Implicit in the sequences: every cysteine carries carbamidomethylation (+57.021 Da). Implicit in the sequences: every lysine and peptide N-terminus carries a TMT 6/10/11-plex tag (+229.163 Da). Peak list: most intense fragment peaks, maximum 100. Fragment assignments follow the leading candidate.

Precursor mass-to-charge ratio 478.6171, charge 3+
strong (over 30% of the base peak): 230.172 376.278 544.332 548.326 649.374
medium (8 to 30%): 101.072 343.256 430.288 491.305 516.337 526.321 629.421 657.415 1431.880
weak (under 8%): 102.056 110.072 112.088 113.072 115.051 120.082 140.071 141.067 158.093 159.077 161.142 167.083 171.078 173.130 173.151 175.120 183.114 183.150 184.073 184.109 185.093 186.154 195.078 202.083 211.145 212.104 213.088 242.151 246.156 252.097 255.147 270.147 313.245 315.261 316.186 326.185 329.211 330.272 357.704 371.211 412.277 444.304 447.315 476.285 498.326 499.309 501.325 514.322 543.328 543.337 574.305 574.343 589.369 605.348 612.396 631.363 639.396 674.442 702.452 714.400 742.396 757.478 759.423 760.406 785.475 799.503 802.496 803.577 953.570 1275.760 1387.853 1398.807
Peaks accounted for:
- 544.332: b3
- 376.278: y1
- 548.326: y3
- 230.172: whole tag
- 649.374: y4
- 657.415: b4
- 430.288: b2
- 343.256: b1
- 491.305: y2
- 516.337: a3
- 101.072: imm. Q
- 629.421: a4
- 526.321: b3-H2O
- 315.261: a1
- 412.277: b2-H2O
- 785.475: b5
- 760.406: y5-NH3
- 631.363: y4-H2O
- 759.423: y5-H2O
- 159.077: internal-TG
- 184.073: internal-SN-H2O
- 757.478: a5
- 202.083: internal-SN
- 141.067: internal-TG-H2O
- 246.156: y2++
- 316.186: y4-H2O++
- 242.151: internal-LQ
Proposed sequence: ISNLQTGDK [confident, 99%]
PTMs: only the fixed ones
Mass error: +0.2 ppm
Explained intensity: 76%
Source protein: Hypothetical lipoprotein (H16_B2304, Q0JYT8)
Location: 129-137
Precursor neutral mass: 1432.829 Da

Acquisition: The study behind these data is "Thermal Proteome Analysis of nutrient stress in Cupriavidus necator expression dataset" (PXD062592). Origin (species): Cupriavidus necator H16. The sample: strain: H16; material: cells. Protease used: trypsin. Data were collected on Q Exactive. The peak lists were processed by MaxQuant, which moves fragments of known charge to their 1+ m/z.